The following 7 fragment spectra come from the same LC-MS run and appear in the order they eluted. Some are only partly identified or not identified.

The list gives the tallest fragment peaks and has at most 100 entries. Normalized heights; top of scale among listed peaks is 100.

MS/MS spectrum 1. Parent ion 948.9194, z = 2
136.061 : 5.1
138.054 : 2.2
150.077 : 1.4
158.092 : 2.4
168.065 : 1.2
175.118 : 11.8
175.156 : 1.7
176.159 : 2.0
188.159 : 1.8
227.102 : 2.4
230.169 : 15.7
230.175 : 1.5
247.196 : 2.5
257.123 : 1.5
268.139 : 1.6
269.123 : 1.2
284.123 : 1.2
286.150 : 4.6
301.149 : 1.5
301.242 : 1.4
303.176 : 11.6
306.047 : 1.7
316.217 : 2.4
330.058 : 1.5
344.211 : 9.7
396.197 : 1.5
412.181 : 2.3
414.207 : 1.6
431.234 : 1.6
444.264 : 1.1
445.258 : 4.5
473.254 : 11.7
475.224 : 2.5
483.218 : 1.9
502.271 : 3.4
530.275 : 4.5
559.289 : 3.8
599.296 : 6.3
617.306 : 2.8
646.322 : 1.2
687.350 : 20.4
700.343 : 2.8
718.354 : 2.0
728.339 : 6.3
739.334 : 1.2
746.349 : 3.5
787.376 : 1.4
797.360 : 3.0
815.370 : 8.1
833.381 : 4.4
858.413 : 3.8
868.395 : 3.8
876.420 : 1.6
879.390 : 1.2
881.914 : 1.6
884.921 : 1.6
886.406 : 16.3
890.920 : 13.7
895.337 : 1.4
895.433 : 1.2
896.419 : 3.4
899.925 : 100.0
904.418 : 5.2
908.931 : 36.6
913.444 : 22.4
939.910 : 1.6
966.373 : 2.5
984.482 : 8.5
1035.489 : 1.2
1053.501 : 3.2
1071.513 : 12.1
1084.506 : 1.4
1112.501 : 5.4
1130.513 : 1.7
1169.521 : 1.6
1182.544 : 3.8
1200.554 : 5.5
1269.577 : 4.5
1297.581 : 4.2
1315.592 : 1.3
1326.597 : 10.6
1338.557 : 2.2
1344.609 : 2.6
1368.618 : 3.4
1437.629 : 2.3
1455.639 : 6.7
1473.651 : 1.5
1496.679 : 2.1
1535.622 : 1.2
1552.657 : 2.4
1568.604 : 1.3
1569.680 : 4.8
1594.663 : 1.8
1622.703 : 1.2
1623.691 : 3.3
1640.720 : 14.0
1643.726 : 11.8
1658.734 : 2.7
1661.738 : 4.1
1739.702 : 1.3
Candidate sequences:
1. (+229.16)-NEGS(+79.97)ESAPEGQAQQR	95%
2. (+229.16)-NEGSES(+79.97)APEGQAQQR	5%
Modified residues: a TMT 6/10/11-plex tag on the N-terminus and phosphorylation on S4; Precursor error: +1.5 ppm; Share of listed intensity explained: 65%; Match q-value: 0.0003; Neutral mass: 1895.824 Da
Ions assigned (best match): 158.092: y1-17 | 175.118: y1 | 227.102: int PE | 230.169: cleaved tag | 257.123: int QQ | 284.123: int PEG | 286.150: y2-17 | 303.176: y2 | 316.217: a1 | 344.211: b1 | 412.181: int PEGQ | 414.207: y3-17 | 431.234: y3 | 445.258: a2 | 473.254: b2 | 483.218: int PEGQA | 502.271: y4 | 530.275: b3 | 599.296: b4-98 | 687.350: y6 | 728.339: b5-98 | 815.370: b6-98 | 886.406: b7-98 | 895.337: b6-18 | 895.433: y8-18 | 896.419: y8-17 | 899.925: parent-98^2 | 913.444: y8 | 939.910: parent-18^2 | 966.373: b7-18 | 984.482: y9 | 1053.501: y10-18 | 1071.513: y10 | 1112.501: b9-98 | 1169.521: b10-98 | 1182.544: y11-18 | 1200.554: y11 | 1269.577: y12-98 | 1297.581: b11-98 | 1326.597: y13-98 | 1368.618: b12-98 | 1455.639: y14-98 | 1496.679: b13-98 | 1594.663: b13

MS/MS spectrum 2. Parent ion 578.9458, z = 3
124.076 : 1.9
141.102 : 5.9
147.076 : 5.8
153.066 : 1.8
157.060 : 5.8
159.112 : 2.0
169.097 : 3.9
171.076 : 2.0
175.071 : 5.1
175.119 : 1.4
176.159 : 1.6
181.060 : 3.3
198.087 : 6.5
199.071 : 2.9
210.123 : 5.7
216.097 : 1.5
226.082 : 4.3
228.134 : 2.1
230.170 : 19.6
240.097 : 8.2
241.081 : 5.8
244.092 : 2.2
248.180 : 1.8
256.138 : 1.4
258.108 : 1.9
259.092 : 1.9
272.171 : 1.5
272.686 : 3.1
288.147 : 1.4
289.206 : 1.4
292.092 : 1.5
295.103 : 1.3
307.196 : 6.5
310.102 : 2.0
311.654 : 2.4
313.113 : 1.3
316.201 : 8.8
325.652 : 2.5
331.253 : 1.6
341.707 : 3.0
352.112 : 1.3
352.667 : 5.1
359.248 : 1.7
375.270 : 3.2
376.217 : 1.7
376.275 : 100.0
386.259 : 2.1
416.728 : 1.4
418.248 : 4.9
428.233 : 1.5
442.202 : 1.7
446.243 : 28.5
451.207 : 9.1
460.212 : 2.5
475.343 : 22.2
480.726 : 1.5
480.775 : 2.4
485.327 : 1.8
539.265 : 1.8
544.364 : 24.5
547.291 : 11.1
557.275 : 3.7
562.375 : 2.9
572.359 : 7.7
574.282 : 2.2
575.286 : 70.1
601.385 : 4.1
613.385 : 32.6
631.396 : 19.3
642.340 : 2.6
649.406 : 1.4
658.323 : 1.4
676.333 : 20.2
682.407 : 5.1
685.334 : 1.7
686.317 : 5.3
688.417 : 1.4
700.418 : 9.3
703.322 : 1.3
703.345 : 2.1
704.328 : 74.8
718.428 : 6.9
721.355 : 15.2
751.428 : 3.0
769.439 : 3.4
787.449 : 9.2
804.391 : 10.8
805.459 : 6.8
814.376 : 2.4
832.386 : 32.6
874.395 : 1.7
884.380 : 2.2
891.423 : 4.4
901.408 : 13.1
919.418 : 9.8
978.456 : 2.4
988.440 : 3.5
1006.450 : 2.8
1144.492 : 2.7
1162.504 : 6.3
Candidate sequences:
1. (+229.16)-SEEEQSSSS(+79.97)VK(+229.16)	95%
Modified residues: a TMT 6/10/11-plex tag on the N-terminus, phosphorylation on S9 and a TMT 6/10/11-plex tag on K11; Precursor error: +1.7 ppm; Share of listed intensity explained: 73%; Neutral mass: 1733.816 Da
Ions assigned: 147.076: int SS-28 | 157.060: int SS-18 | 175.071: int SS | 198.087: int QS-18 | 216.097: int QS | 230.170: cleaved tag | 240.097: int EQ-18 | 241.081: int EE-18 | 258.108: int EQ | 259.092: int EE | 272.686: y3-98^2 | 289.206: a1 | 316.201: y4-98^2 | 359.248: y1-17 | 376.275: y1 | 418.248: a2 | 428.233: b2-18 | 446.243: b2 | 475.343: y2 | 544.364: y3-98 | 547.291: a3 | 557.275: b3-18 | 575.286: b3 | 631.396: y4-98 | 642.340: y3 | 676.333: a4 | 686.317: b4-18 | 704.328: b4 | 718.428: y5-98 | 804.391: a5 | 805.459: y6-98 | 814.376: b5-18 | 832.386: b5 | 891.423: a6 | 901.408: b6-18 | 919.418: b6 | 978.456: a7 | 988.440: b7-18 | 1006.450: b7 | 1162.504: b9-98

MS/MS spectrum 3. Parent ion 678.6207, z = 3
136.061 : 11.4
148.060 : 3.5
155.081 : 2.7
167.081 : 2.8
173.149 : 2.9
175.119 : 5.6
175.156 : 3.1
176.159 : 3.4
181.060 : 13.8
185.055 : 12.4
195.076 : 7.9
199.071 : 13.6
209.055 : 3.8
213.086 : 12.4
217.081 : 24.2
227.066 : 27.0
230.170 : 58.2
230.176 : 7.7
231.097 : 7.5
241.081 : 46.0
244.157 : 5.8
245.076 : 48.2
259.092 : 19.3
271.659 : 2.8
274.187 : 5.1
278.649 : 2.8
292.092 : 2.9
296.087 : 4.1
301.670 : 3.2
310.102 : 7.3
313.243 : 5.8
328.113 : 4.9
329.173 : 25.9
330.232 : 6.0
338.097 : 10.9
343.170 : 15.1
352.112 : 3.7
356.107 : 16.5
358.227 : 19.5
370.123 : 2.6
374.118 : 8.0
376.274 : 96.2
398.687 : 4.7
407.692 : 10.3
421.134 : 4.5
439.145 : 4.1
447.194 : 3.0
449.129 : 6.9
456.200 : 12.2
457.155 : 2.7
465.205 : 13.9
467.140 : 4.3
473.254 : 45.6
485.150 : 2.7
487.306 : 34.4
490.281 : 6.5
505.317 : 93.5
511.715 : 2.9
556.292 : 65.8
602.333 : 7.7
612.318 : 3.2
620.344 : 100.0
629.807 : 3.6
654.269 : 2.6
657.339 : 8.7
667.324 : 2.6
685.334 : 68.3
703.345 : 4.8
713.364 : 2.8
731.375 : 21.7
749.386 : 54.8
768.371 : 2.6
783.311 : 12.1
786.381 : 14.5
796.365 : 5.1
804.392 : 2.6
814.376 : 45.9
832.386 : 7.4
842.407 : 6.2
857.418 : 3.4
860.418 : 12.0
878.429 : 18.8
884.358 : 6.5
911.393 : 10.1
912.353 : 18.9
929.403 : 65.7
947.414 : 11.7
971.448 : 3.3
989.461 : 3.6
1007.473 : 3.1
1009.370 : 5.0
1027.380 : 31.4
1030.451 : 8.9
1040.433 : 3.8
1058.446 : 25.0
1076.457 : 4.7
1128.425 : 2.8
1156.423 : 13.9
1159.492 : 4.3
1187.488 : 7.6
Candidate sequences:
1. (+229.16)-QDT(+79.97)EEDEEEDEK(+229.16)	99%
Modified residues: a TMT 6/10/11-plex tag on the N-terminus, phosphorylation on T3 and a TMT 6/10/11-plex tag on K12; Precursor error: -0.0 ppm; Share of listed intensity explained: 75%; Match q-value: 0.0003; Neutral mass: 2032.840 Da
Ions assigned: 217.081: int ED-28 | 227.066: int ED-18 | 230.170: cleaved tag | 231.097: int EE-28 | 241.081: int EE-18 | 244.157: y2-18^2 | 245.076: int ED | 259.092: int EE | 301.670: y3-18^2 | 330.232: a1 | 356.107: int EED-18 | 358.227: b1 | 374.118: int EED | 376.274: y1 | 473.254: b2 | 487.306: y2-18 | 505.317: y2 | 556.292: b3-98 | 602.333: y3-18 | 620.344: y3 | 654.269: b3 | 685.334: b4-98 | 731.375: y4-18 | 749.386: y4 | 783.311: b4 | 814.376: b5-98 | 860.418: y5-18 | 878.429: y5 | 884.358: a5 | 912.353: b5 | 929.403: b6-98 | 989.461: y6-18 | 1007.473: y6 | 1009.370: b6-18 | 1027.380: b6 | 1058.446: b7-98 | 1128.425: a7 | 1156.423: b7 | 1187.488: b8-98

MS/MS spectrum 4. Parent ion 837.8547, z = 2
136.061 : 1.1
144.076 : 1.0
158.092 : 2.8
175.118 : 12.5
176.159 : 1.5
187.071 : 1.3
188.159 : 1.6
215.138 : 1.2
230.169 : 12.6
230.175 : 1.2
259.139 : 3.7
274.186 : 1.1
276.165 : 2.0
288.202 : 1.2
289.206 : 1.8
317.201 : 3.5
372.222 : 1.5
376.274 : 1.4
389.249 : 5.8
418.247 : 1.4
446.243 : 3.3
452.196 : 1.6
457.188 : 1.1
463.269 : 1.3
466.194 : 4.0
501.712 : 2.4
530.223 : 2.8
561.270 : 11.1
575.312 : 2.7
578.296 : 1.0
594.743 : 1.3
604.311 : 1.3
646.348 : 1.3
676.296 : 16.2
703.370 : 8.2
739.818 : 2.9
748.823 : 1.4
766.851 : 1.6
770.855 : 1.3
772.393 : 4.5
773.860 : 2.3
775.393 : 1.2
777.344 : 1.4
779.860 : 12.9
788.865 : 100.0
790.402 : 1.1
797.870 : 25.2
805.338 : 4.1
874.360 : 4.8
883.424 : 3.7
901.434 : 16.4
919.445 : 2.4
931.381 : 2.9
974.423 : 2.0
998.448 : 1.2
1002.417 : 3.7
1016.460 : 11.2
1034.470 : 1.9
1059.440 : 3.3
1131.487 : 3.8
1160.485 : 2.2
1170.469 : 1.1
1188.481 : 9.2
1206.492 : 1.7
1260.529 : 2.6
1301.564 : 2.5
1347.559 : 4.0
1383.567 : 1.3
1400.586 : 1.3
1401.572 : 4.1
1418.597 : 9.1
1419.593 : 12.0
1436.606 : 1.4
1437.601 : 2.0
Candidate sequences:
1. (+229.16)-SEDDES(+79.97)GAGELTR	99%
Modified residues: a TMT 6/10/11-plex tag on the N-terminus and phosphorylation on S6; Precursor error: -2.1 ppm; Share of listed intensity explained: 67%; Neutral mass: 1673.695 Da
Ions assigned: 158.092: y1-17 | 175.118: y1 | 187.071: int GE | 215.138: int LT | 230.169: cleaved tag | 259.139: y2-17 | 276.165: y2 | 289.206: a1 | 317.201: b1 | 372.222: y3-17 | 389.249: y3 | 418.247: a2 | 446.243: b2 | 561.270: b3 | 575.312: y5 | 646.348: y6 | 676.296: b4 | 703.370: y7 | 772.393: y8-98 | 777.344: a5 | 788.865: parent-98^2 | 805.338: b5 | 874.360: b6-98 | 901.434: y9-98 | 931.381: b7-98 | 1002.417: b8-98 | 1016.460: y10-98 | 1059.440: b9-98 | 1131.487: y11-98 | 1188.481: b10-98 | 1260.529: y12-98 | 1301.564: b11-98

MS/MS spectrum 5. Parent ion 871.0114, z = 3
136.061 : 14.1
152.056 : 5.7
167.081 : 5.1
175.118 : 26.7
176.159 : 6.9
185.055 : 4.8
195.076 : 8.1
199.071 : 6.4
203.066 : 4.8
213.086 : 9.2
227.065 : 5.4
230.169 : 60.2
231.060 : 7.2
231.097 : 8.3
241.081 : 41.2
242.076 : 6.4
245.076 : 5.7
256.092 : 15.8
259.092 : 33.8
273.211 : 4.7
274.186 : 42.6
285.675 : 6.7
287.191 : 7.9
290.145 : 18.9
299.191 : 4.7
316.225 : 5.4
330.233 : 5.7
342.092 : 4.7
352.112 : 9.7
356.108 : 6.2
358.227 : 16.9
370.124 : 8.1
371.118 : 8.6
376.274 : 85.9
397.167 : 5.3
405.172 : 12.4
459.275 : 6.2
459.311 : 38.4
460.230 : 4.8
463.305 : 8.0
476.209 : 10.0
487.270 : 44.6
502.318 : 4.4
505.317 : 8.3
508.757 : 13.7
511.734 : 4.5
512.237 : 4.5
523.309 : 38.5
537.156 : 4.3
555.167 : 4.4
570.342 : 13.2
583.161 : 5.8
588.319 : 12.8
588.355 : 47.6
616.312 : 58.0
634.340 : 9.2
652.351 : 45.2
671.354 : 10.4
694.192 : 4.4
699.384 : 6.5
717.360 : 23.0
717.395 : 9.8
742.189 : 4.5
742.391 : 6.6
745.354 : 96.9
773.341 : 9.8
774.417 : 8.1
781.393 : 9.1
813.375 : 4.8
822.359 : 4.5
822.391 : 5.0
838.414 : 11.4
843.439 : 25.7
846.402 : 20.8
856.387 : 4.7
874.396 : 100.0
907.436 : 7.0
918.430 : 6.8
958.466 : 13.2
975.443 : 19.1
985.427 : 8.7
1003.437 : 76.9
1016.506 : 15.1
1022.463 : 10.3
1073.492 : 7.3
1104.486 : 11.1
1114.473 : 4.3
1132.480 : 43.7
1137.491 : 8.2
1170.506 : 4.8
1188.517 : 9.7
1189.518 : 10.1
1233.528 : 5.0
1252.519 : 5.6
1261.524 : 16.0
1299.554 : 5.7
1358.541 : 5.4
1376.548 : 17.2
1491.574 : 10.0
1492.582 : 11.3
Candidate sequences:
1. (+229.16)-GAEEEEEEEDDDS(+79.97)GEEM(+15.99)K(+229.16)	99%
Modified residues: a TMT 6/10/11-plex tag on the N-terminus, phosphorylation on S13, oxidation on M17 and a TMT 6/10/11-plex tag on K18; Precursor error: +1.2 ppm; Share of listed intensity explained: 70%; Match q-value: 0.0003; Neutral mass: 2610.012 Da
Ions assigned: 203.066: int DD-28 | 227.065: int ED-18 | 230.169: cleaved tag | 231.060: int DD | 231.097: int EE-28 | 241.081: int EE-18 | 245.076: int ED | 259.092: int EE | 287.191: b1 | 330.233: a2 | 358.227: b2 | 376.274: y1 | 459.275: a3 | 459.311: y2-64 | 487.270: b3 | 511.734: y7-98^2 | 512.237: y7-98^2 iso1 | 523.309: y2 | 588.319: a4 | 588.355: y3-64 | 616.312: b4 | 634.340: y3-18 | 652.351: y3 | 717.360: a5 | 717.395: y4-64 | 745.354: b5 | 774.417: y5-64 | 781.393: y4 | 838.414: y5 | 846.402: a6 | 856.387: b6-18 | 874.396: b6 | 907.436: y6-98 | 975.443: a7 | 985.427: b7-18 | 1003.437: b7 | 1022.463: y7-98 | 1104.486: a8 | 1114.473: b8-18 | 1132.480: b8 | 1137.491: y8-98 | 1233.528: a9 | 1252.519: y9-98 | 1261.524: b9 | 1358.541: b10-18 | 1376.548: b10 | 1491.574: b11 | 1492.582: b11 iso1

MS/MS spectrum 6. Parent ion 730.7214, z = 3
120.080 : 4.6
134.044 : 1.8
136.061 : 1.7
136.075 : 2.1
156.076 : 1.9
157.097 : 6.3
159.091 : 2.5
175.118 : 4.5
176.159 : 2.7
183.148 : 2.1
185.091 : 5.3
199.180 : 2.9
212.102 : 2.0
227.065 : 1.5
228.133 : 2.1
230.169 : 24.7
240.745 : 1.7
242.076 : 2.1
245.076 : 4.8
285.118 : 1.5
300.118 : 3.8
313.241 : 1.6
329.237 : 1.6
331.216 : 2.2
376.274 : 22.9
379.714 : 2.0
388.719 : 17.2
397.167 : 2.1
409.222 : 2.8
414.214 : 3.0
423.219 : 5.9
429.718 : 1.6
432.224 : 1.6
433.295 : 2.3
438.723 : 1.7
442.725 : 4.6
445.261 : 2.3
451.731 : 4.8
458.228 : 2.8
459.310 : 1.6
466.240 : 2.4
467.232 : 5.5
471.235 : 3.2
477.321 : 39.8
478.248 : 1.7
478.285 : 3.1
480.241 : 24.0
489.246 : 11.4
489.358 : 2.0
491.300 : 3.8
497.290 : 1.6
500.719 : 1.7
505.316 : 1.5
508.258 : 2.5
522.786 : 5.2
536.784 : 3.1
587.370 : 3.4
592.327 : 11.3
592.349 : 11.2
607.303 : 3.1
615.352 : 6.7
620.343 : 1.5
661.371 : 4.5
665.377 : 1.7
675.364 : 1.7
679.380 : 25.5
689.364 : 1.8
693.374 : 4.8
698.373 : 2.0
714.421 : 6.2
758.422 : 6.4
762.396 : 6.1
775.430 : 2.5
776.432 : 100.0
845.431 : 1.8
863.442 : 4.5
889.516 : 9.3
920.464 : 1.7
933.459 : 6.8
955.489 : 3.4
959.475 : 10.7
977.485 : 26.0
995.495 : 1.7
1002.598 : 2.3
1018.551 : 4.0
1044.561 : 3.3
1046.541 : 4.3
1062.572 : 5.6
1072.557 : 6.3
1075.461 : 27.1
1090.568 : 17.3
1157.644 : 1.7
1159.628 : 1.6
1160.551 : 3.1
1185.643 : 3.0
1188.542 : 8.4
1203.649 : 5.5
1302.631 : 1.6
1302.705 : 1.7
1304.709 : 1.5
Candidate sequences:
1. (+229.16)-TFNTS(+79.97)TGGLLLPSDTK(+229.16)	80%
2. (+229.16)-TFNTST(+79.97)GGLLLPSDTK(+229.16)	15%
Neutral mass: 2189.142 Da
Ions assigned (best match): 120.080: F immonium | 157.097: int PS-28 | 185.091: int PS | 228.133: int GGL | 230.169: cleaved tag | 300.118: int PSD | 331.216: b1 | 376.274: y1 | 379.714: y5-18^2 | 388.719: y5^2 | 445.261: y6^2 | 459.310: y2-18 | 477.321: y2 | 478.285: b2 | 592.327: b3 | 592.349: y3 | 661.371: y4-18 | 665.377: a4 | 675.364: b4-18 | 679.380: y4 | 693.374: b4 | 758.422: y5-18 | 762.396: b5-98 | 776.432: y5 | 863.442: b6-98 | 889.516: y6 | 920.464: b7-98 | 977.485: b8-98 | 1002.598: y7 | 1075.461: b8 | 1090.568: b9-98 | 1160.551: a9 | 1188.542: b9 | 1203.649: b10-98

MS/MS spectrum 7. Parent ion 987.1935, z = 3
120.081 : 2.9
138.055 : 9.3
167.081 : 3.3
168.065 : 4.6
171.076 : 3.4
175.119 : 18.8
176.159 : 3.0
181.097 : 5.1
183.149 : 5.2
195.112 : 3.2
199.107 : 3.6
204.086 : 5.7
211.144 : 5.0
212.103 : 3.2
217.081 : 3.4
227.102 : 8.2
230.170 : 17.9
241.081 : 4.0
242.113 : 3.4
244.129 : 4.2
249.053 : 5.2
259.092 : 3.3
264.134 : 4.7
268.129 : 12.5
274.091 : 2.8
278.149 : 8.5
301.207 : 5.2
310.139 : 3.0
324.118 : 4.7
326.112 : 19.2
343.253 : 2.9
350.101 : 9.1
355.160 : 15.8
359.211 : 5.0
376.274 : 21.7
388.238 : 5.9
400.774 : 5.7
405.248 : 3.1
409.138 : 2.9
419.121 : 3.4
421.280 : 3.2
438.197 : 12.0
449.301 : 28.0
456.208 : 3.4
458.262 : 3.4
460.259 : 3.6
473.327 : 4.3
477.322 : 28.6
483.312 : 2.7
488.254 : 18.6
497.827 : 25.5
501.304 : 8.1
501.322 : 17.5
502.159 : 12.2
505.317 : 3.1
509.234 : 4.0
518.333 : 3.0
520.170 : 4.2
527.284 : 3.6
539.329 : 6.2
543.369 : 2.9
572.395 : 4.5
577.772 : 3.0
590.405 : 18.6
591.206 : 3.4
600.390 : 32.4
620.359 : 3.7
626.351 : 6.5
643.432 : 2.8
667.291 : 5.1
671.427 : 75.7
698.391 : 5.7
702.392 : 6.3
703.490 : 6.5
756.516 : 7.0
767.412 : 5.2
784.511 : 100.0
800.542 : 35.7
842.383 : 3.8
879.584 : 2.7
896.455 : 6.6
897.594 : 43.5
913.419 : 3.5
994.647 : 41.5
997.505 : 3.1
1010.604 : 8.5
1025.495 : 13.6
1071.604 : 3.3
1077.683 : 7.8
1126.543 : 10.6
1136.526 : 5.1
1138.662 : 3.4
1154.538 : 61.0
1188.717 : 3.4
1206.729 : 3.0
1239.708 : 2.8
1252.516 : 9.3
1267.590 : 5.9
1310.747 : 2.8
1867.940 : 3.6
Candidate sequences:
1. (+229.16)-ASLVALPEQTASEEET(+79.97)PPPLLTK(+229.16)	90%
2. (+229.16)-ASLVALPEQTAS(+79.97)EEETPPPLLTK(+229.16)	5%
Modified residues: a TMT 6/10/11-plex tag on the N-terminus, phosphorylation on T16 and a TMT 6/10/11-plex tag on K23; Precursor error: -0.7 ppm; Share of listed intensity explained: 61%; Neutral mass: 2958.559 Da
Ions assigned (best match): 183.149: int LP-28 | 195.112: int PP | 199.107: int PE-28 | 211.144: int LP | 217.081: int SE | 227.102: int PE | 230.170: cleaved tag | 241.081: int EE-18 | 259.092: int EE | 301.207: b1 | 355.160: int PEQ | 376.274: y1 | 388.238: b2 | 400.774: y5^2 | 405.248: int PPPL | 421.280: int PPLL | 449.301: y6^2 | 456.208: int PEQT | 473.327: a3 | 477.322: y2 | 483.312: b3-18 | 497.827: y7^2 | 501.322: b3 | 518.333: int PPPLL | 572.395: y3-18 | 590.405: y3 | 600.390: b4 | 643.432: a5 | 671.427: b5 | 703.490: y4 | 756.516: a6 | 784.511: b6 | 800.542: y5 | 879.584: y6-18 | 897.594: y6 | 994.647: y7 | 1010.604: b8 | 1077.683: y8-98 | 1138.662: b9 | 1206.729: y9-98 | 1239.708: b10 | 1310.747: b11 | 1867.940: b16-98

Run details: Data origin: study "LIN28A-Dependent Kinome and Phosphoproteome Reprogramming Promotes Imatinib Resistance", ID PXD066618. Organism: Homo sapiens. Recorded for this sample: material: cells; medium: IMDM with GlutaMAX and 10% fetal bovine serum; extract: pSer/pThr phosphopeptides (Ti4+-IMAC). Peptides were produced with trypsin as the protease. Instrument used: Q Exactive Plus. Fragmentation used: HCD.